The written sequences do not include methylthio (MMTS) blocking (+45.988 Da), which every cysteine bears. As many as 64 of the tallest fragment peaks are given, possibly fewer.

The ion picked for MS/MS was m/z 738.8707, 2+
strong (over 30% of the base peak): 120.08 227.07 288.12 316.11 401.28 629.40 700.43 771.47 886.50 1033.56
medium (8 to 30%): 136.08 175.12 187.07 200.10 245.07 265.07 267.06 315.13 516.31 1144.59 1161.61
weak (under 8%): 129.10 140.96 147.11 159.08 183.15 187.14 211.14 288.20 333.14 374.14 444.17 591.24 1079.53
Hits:
1. [Acetyl]-SDAQFDAALDLLR (prob. 99%)
Formula: C64H101N17O23 | Theoretical neutral mass: 1475.7256 Da | Mass error: +0.8 ppm | Bonds covered: 11 of 12 | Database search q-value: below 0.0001 | Protein match: F-actin-capping protein subunit beta (CAP2, P13517) | Residues: 2-14 | Taxon: Saccharomyces cerevisiae | Precursor neutral mass: 1475.727 Da
Fragment matches: 120.08 imm. F; 159.08 internal DA-CO; 175.12 y1; 187.07 internal DA; 200.10 internal AQ; 227.07 b2-H2O; 245.07 b2; 288.12 a3; 288.20 y2; 315.13 internal DAQ; 316.11 b3; 401.28 y3; 444.17 b4; 516.31 y4; 591.24 b5; 629.40 y5; 700.43 y6; 771.47 y7; 886.50 y8; 1033.56 y9; 1144.59 y10-NH3; 1161.61 y10

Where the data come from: Material from Saccharomyces cerevisiae was analysed. Sample details: material: whole cell lysate, affinity pulldown eluate; medium: YPD; time: mid-exponential phase. The digesting enzyme was trypsin. The instrument in this experiment was Q Exactive.